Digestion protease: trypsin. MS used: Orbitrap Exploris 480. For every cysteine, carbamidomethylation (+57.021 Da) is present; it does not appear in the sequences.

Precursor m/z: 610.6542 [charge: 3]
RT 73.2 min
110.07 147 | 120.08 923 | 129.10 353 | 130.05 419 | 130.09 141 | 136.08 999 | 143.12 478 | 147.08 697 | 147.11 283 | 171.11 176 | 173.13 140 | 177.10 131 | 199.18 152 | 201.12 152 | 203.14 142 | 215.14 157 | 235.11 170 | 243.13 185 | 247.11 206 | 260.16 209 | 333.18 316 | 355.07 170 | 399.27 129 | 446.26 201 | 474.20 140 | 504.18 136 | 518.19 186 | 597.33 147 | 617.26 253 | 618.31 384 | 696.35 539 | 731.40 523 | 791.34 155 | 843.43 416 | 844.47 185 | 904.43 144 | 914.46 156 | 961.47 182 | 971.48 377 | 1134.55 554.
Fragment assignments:
mz,ion
147.11,y1
333.18,y3
446.26,y4
696.35,y6
843.43,y7
914.46,y8
971.48,y9
1134.55,y10
171.11,b2
597.33,b6
129.10,y1-18
130.09,y1-17
143.12,a2
235.11,internal FS
120.08,imm F
136.08,imm Y
Peptide: GIAQNIVYGAFSYIGEK
Confidence: 99%
Lower-ranked matches: none found
Modifications: none; Molecular formula: C85H128N20O25; Precursor error: +2.6 ppm; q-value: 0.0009; Precursor neutral mass: 1828.941 Da